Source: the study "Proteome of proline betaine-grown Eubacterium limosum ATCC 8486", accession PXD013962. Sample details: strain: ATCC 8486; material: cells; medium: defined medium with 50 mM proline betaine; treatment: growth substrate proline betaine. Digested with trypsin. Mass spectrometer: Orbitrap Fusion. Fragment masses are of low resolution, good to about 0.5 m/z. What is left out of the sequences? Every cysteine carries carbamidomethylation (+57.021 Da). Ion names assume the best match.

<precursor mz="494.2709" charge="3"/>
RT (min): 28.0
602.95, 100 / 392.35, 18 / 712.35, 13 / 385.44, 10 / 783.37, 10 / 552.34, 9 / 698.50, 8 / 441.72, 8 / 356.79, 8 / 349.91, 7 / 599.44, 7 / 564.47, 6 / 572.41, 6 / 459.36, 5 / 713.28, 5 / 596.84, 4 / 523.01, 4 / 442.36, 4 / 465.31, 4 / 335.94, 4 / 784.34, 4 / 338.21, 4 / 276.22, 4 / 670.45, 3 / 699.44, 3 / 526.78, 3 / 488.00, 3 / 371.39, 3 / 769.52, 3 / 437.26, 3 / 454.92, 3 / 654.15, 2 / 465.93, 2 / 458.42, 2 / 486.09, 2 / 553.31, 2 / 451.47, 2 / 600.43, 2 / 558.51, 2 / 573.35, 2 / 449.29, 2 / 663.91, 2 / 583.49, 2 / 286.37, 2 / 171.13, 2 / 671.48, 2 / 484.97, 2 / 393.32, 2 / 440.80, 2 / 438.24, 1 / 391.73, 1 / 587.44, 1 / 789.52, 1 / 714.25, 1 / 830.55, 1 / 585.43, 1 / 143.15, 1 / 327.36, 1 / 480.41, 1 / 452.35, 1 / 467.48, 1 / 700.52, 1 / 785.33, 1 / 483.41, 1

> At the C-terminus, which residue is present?
Arginine (R).

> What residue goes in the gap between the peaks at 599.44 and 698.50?
Observed 99.06, residue mass 99.07, matched to valine (V).

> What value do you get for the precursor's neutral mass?
1479.791 Da = 3 × (m/z − 1.00728).

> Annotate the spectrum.
276.22 (b2) | 338.21 (y2) | 349.91 (b6²⁺) | 356.79 (y5²⁺) | 385.44 (b7²⁺) | 392.35 (y6²⁺) | 437.26 (y3) | 441.72 (y7²⁺) | 465.31 (b8²⁺) | 523.01 (b9²⁺) | 552.34 (y4) | 553.31 (y4 M+1) | 572.41 (b10²⁺) | 599.44 (b5) | 600.43 (b5 M+1) | 602.95 (y10²⁺) | 698.50 (b6) | 699.44 (b6 M+1) | 712.35 (y5) | 713.28 (y5 M+1) | 769.52 (b7) | 783.37 (y6) | 784.34 (y6 M+1)

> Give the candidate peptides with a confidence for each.
FKPLLVACDVYR
ID confidence: high

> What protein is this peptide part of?
Signal recognition particle protein (ffh, A0AAC9W485), residues 131 to 142.